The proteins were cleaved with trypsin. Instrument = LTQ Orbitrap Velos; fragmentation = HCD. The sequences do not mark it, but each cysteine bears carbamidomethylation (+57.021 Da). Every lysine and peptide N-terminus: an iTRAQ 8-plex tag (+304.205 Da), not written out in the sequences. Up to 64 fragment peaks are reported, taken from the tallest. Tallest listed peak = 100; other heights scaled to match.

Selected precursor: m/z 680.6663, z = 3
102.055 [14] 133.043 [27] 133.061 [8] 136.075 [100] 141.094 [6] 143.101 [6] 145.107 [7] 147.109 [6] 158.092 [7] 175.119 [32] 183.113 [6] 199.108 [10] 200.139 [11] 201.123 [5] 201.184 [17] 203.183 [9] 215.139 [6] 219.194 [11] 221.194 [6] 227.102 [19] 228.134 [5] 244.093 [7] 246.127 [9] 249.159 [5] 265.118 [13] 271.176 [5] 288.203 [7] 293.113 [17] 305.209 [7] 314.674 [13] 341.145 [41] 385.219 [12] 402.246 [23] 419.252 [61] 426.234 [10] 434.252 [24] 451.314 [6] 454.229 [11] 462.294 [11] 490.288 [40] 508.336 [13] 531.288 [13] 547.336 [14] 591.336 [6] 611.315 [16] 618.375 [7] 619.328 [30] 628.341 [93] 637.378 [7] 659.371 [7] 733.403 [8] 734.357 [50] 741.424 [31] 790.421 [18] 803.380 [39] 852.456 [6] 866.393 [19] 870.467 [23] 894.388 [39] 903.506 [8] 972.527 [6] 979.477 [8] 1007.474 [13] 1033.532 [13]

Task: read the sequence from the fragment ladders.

From precursor m/z 680.6663 and charge 3+, the neutral mass comes to 2038.977 Da.

y-ion ladder, read starting at the C-terminus, from H2O plus a proton (19.018):
y1 175.119: +156.101 = R
y2 288.203: +113.084 = L/I
y3 402.246: +114.043 = N
y4 531.288: +129.042 = E
y5 628.341: +97.053 = P
y6 741.424: +113.083 = L/I
y7 870.467: +129.043 = E
y8 1033.532: +163.065 = Y
From the last y ion to the whole peptide (MH+): 1006.45 = an unassigned stretch

The b ladder begins at 1.007 (a proton) and is read from the N-terminus:
b1 419.252: +418.245 = N with the terminal +304.21
b2 490.288: +71.036 = A
b3 619.328: +129.040 = E
b4 734.357: +115.029 = D
b5 894.388: +160.031 = C(+57.02)
b6 1007.474: +113.086 = L/I

Sequence matched: NAEDCLYELPENIR (theoretical mass 2038.994 Da). The steps do not tell L from I, so the letters chosen there are not shown by the ladders.

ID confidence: fairly high, 90%
Explained peaks: immonium E at 102.055 | immonium C(cam) at 133.043 | immonium Y at 136.075 | y1-17 at 158.092 | y1 at 175.119 | int(PE-28) at 199.108 | int(NI-28) at 200.139 | int(PE) at 227.102 | int(NI) at 228.134 | int(EN) at 244.093 | int(YE-28) at 265.118 | y2-17 at 271.176 | y2 at 288.203 | int(YE) at 293.113 | intact tag at 305.209 | y5^2 at 314.674 | int(PEN) at 341.145 | y3-17 at 385.219 | y3 at 402.246 | b1 at 419.252 | int(LPEN) at 454.229 | a2 at 462.294 | b2 at 490.288 | y4 at 531.288 | a3 at 591.336 | y5-17 at 611.315 | b3 at 619.328 | y5 at 628.341 | b4 at 734.357 | y6 at 741.424 | y7-18 at 852.456 | a5 at 866.393 | y7 at 870.467 | b5 at 894.388 | a6 at 979.477 | b6 at 1007.474 | y8 at 1033.532
Probable second peptide in the scan: EIADGLCLEVEGK (3+), giving y1 at 451.314 | y2 at 508.336 | b2 at 547.336 | b3 at 618.375 | y3 at 637.378 | b4 at 733.403 | b5 at 790.421 | b6 at 903.506